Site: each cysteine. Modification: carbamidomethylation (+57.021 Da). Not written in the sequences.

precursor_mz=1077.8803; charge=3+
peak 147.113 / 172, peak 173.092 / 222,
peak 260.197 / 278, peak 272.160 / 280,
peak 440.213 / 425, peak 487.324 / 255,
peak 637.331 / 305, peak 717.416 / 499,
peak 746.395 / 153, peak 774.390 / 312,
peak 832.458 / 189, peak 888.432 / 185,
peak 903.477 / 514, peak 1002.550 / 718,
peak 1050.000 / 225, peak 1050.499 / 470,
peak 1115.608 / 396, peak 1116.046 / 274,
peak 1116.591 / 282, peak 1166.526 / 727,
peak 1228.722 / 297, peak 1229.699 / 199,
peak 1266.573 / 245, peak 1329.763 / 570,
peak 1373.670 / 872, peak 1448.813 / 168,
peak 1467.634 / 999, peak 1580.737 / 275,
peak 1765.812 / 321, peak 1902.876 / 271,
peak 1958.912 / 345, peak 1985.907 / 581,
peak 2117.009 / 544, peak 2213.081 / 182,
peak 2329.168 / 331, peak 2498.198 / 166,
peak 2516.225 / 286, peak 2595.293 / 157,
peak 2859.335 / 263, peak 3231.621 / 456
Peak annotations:
147.113 → y1+
173.092 → b2+
260.197 → y2+
272.160 → b3+
487.324 → y4+
637.331 → b6+
717.416 → y6+
746.395 → a7+
774.390 → b7+
888.432 → b8+
903.477 → y8+
1002.550 → y9+
1050.000 → b19-H2O++
1050.499 → b19-NH3++
1166.526 → b10+
1228.722 → y11+
1329.763 → y12+
1448.813 → y13-H2O+
1580.737 → b14+
1765.812 → b16+
1902.876 → b17+
1985.907 → b18-H2O+
2117.009 → b19+
2213.081 → b20-NH3+
2329.168 → b21+
2498.198 → b23-NH3+
2595.293 → y23+
2859.335 → b26+
3231.621 → parent+
Assignment: TAVIDHHNYDVSDLGQHTLIVADTENLLK, 0.99
Matched intensity: 69%; Bonds covered: 18 of 28; Protein: Dolichyl-diphosphooligosaccharide--protein glycosyltransferase 48 kDa subunit (Ddost, G3H9T1); Position in protein: 139-167; Protein's organism: Cricetulus griseus

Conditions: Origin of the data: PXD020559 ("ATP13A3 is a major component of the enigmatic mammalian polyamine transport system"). Sample: Cricetulus griseus. Experimental condition: strain: CHO cells; material: cells; extract: membrane fraction. The proteins had been digested by trypsin. Measurements were performed with Q Exactive HF as the instrument. Peaks come from MaxQuant's processed lists, in which most multiply charged fragments are given as 1+.